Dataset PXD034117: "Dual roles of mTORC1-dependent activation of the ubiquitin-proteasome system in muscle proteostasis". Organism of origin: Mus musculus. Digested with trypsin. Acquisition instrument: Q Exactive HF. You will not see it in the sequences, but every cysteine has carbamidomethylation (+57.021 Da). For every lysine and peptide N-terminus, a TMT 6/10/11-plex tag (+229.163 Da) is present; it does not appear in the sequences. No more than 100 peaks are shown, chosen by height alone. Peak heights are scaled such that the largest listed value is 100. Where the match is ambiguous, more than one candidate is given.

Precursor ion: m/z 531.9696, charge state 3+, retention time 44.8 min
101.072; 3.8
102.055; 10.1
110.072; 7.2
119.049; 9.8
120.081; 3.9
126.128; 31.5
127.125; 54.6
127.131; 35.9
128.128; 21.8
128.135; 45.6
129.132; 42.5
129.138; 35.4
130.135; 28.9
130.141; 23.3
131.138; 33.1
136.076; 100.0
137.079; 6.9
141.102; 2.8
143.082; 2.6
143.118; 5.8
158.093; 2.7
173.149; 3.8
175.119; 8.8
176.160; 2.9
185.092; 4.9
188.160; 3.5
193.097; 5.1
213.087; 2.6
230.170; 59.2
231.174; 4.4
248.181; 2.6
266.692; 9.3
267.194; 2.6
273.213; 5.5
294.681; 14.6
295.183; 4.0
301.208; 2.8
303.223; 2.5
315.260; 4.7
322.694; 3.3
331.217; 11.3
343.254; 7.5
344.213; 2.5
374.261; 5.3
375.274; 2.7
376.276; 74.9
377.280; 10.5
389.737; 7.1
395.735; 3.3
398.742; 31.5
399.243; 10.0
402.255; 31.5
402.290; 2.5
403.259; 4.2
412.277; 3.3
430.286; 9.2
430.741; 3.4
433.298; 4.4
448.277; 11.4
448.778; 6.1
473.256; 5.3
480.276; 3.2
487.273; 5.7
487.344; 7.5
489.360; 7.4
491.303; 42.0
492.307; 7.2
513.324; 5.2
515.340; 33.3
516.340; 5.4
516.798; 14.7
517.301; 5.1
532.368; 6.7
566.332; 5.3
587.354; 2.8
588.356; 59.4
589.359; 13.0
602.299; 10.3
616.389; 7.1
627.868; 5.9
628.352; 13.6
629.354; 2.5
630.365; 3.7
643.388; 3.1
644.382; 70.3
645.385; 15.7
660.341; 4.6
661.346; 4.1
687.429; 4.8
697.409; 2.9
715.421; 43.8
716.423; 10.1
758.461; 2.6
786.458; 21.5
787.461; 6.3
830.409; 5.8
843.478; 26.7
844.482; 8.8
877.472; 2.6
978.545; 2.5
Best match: TAIQ[Deamidated]AAGYPDK (99%)
PTMs: deamidation on Q4; Chemical formula: C66[13C]8H118N14[15N]2O22; Theoretical neutral mass: 1592.8816 Da; Precursor mass error: +3.4 ppm; Bond coverage: 10 of 10; Source protein: Beta-enolase (Eno3, P21550); Species: Mus musculus; Stretches of unproven order: none
Peak assignments:
| m/z | ion |
|---|---|
| 136.08 | imm Y |
| 376.28 | y1 |
| 644.38 | b4 |
| 588.36 | y3 |
| 230.17 | cleaved tag |
| 127.13 | reporter |
| 128.14 | reporter |
| 715.42 | b5 |
| 129.13 | reporter |
| 491.30 | y2 |
| 127.13 | reporter |
| 129.14 | reporter |
| 515.34 | b3 |
| 131.14 | reporter |
| 402.26 | b2 |
| 126.13 | reporter |
| 130.14 | reporter |
| 843.48 | b7 |
| 130.14 | reporter |
| 128.13 | reporter |
| 786.46 | b6 |
| 645.39 | b4 13C |
| 294.68 | y3²⁺ |
| 589.36 | y3 13C |
| 331.22 | b1 |
| 377.28 | y1 13C |
| 716.42 | b5 13C |
| 844.48 | b7 13C |
| 487.34 | a3 |
| 492.31 | y2 13C |
| 616.39 | a4 |
| 137.08 | imm Y 13C |
| 787.46 | b6 13C |
| 516.34 | b3 13C |
| 374.26 | a2 |
| 185.09 | internal PD-CO |
| 687.43 | a5 |
| 231.17 | cleaved tag 13C |
| 403.26 | b2 13C |
| 295.18 | y3²⁺ 13C |
| 697.41 | b5-H2O |
| 758.46 | a6 |
| 213.09 | internal PD |
| 143.08 | internal AA |
| 303.22 | a1 |